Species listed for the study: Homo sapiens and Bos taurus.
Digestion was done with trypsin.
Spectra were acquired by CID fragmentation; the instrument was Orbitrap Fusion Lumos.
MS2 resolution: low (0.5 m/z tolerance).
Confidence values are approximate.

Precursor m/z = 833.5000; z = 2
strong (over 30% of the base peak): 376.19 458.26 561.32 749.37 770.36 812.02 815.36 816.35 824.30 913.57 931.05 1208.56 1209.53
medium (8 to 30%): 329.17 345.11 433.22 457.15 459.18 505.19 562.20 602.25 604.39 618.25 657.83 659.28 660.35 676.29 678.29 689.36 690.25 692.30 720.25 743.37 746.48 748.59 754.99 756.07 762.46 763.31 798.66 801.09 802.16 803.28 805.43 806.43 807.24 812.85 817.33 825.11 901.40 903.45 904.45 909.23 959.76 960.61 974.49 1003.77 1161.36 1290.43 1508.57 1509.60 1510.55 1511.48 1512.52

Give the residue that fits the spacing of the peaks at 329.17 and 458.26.
Difference 129.09, in line with glutamate (E) (residue mass 129.04).

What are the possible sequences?
[TMT6plex]-VEPHATIAEIK[TMT6plex] (prob. 0.98)

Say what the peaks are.
y1 = 376.19; y3 = 618.25; y4 = 689.36; y6 = 903.45; y7 = 974.49; y9 = 1208.56; b1 = 329.17; b2 = 458.26; b4 = 692.30; b5 = 763.31; precursor-H2O^2 = 824.30; b2 iso1 = 459.18; y6 iso1 = 904.45; y9 iso1 = 1209.53

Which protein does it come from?
Very-long-chain enoyl-CoA reductase (TECR, Q9NZ01, Homo sapiens), residues 23 to 33.

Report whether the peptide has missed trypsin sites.
The peptide contains none.

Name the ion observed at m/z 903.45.
m/z 903.45 represents y6, namely the last 6 residues (TIAEIK), charge 1+.